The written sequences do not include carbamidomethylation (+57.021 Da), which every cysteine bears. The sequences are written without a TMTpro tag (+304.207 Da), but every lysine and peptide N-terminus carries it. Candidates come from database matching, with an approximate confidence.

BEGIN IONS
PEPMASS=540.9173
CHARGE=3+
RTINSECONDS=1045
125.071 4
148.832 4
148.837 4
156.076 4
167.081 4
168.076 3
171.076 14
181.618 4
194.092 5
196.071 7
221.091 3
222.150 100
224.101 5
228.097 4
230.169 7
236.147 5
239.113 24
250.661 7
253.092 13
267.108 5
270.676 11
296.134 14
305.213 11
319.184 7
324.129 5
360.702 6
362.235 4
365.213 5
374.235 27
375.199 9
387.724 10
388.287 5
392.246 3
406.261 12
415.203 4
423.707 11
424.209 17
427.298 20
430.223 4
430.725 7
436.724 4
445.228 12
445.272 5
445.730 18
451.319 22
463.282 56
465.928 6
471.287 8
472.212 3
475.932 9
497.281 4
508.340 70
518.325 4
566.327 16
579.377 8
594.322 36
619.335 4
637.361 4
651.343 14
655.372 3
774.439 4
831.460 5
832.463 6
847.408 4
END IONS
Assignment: TGMGS[Phospho]GS[Phospho]AGK (prob. 99%)
Mods: phosphorylation on S5 and phosphorylation on S7
Elemental formula: C48[13C]14H109N13[15N]4O26P2S
Calculated monoisotopic mass: 1619.7277 Da
Precursor mass error: +1.5 ppm
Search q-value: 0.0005
Protein match: C2 domain-containing protein 5 (C2CD5, Q86YS7)
Residues: 317-326
Protein's organism: Homo sapiens
Measured neutral mass: 1619.730 Da
Residues whose order the peaks leave open: S5-S7
Fragment assignments:
451.32,y1
508.34,y2
579.38,y3
406.26,b1
463.28,b2
594.32,b3
651.34,b4
445.27,b2-H2O
566.33,a3
305.21,tag ion

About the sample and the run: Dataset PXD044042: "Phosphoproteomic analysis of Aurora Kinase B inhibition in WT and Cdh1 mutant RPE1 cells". Species sampled: Homo sapiens. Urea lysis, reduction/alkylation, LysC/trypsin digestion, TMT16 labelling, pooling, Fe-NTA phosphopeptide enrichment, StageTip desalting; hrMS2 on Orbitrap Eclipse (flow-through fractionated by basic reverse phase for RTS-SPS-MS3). Conditions of this sample: strain: RPE1; material: cells; tmt mix: wild type and Cdh1 mutant, barasertib and untreated. The peptides come from proteins digested with trypsin. Which instrument and fragmentation? Orbitrap Eclipse and HCD.